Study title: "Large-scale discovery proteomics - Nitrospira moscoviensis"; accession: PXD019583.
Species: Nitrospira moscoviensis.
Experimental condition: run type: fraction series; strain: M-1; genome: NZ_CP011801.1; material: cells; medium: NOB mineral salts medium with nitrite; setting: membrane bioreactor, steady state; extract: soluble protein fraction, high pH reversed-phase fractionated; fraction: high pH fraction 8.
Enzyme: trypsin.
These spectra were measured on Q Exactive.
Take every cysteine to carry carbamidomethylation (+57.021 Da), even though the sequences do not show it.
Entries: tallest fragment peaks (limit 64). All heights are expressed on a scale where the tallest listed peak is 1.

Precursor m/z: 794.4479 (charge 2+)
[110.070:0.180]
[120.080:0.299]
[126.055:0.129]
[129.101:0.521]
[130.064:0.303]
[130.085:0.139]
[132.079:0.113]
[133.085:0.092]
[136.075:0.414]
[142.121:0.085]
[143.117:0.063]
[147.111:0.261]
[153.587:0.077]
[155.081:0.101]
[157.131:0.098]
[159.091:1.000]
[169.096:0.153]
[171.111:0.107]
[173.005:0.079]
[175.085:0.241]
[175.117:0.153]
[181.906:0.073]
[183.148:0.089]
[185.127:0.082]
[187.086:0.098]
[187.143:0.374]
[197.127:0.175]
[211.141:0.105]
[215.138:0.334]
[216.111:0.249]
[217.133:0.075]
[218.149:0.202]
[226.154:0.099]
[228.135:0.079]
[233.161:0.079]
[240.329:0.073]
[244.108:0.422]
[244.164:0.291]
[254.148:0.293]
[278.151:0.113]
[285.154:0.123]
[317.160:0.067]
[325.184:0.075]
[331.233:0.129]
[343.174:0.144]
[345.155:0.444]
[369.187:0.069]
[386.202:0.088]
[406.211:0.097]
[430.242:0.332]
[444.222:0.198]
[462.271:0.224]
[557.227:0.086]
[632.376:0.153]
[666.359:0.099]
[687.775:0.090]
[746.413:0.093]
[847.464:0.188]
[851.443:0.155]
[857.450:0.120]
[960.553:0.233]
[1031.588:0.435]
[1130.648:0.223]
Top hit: ITGWVALTNGLMLAK 0.99
Error: -2.6 ppm; Neutral mass: 1586.881 Da
Matched peaks: 159.09 immonium W; 129.10 y1-H2O; 345.16 int. TGW; 1031.59 y10; 244.11 int. GW; 187.14 a2; 215.14 b2; 254.15 b3-H2O; 244.16 a3; 147.11 y1; 216.11 int. GW-CO; 960.55 y9; 462.27 y4; 1130.65 y11; 218.15 y2; 444.22 int. TGWV; 847.46 y8; 197.13 b2-H2O; 632.38 y6; 343.17 int. GWV; 130.09 y1-NH3; 331.23 y3; 285.15 int. NGL; 171.11 int. VA; 157.13 int. AL-CO; 746.41 y7; 386.20 int. LTNG; 185.13 int. AL; 143.12 int. VA-CO